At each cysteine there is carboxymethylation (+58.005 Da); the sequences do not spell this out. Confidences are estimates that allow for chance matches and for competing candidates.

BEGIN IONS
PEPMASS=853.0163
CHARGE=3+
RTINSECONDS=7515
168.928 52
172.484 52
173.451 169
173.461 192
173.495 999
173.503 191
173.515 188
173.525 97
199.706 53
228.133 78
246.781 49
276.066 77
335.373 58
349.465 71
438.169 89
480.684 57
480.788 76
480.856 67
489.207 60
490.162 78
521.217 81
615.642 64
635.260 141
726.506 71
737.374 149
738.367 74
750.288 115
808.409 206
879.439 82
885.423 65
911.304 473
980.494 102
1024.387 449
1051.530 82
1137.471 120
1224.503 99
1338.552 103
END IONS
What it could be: {"NCVDINECVLNSLLCDNGQCR": "secure"}
Molecular formula: C99H161N29O42S4 | Explained intensity: 34% | Bond coverage: 10 of 20 | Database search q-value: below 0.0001 | Residues whose order the peaks leave open: N1-C2, V3-D4, I5-L10, G18-R21
Ions assigned:
276.07: b2+
489.21: internal CVDI
490.16: b4+
521.22: y4+
635.26: y5+
750.29: y6+
911.30: y7+
1024.39: y8+
1137.47: y9+
1224.50: y10+
1338.55: y11+

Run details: The sample originates from Sus scrofa. Sample details: material: vocal fold; treatment: decellularized. Protease for the digest: trypsin. Instrument | Orbitrap Fusion.